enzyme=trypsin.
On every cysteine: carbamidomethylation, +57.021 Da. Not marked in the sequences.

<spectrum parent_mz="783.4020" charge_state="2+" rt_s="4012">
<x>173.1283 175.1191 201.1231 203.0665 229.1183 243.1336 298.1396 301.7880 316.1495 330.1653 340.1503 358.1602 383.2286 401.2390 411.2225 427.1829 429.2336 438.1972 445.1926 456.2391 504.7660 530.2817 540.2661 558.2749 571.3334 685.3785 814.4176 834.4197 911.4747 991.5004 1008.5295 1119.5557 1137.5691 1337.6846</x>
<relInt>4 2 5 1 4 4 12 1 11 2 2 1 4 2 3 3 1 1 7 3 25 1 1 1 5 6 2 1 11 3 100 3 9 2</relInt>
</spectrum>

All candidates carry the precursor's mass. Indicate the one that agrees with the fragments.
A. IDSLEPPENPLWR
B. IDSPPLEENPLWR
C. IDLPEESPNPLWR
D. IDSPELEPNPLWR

Choose A, IDSLEPPENPLWR. Tally of matched b and y ions: 14 for A, 7 for B, 5 for C and 8 for D.

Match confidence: 99%
Fragment ions: 175.1191 = y1+, 201.1231 = a2+, 203.0665 = internal-DS, 229.1183 = b2+, 243.1336 = internal-LE, 298.1396 = b3-H2O+, 316.1495 = b3+, 330.1653 = internal-SLE, 401.2390 = a4+, 411.2225 = b4-H2O+, 429.2336 = b4+, 438.1972 = internal-PPEN, 445.1926 = internal-DSLE, 456.2391 = y7++, 504.7660 = y8++, 530.2817 = a5+, 540.2661 = b5-H2O+, 558.2749 = b5+, 571.3334 = y4+, 685.3785 = y5+, 814.4176 = y6+, 911.4747 = y7+, 991.5004 = y8-NH3+, 1008.5295 = y8+, 1119.5557 = y9-H2O+, 1137.5691 = y9+, 1337.6846 = y11+